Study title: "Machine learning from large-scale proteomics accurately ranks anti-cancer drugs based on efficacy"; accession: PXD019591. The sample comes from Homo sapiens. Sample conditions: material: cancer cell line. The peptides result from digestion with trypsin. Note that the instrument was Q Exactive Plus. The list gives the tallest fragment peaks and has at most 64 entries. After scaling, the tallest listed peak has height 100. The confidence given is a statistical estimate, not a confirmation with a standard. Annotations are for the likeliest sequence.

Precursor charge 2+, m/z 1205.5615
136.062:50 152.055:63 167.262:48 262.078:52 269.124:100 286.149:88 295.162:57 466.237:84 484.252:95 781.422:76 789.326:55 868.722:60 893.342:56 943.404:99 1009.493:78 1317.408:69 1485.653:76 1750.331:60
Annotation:
m/z 295.16: y2
m/z 286.15: b2
m/z 484.25: b4
m/z 781.42: b7
m/z 1009.49: b9
m/z 1485.65: b13
m/z 269.12: b2-17
m/z 466.24: b4-18
m/z 943.40: b17-18^2
Assignment: ERPTPSLNNNC(cam)TTSEDSLVLY 90%
Modifications: carbamidomethylation on C11 | Formula: C100H160N28O39S | Calculated mass: 2409.1118 Da | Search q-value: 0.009 | Protein: Bifunctional glutamate/proline--tRNA ligase (EPRS1, P07814) | Residues: 734-754 | Taxon: Homo sapiens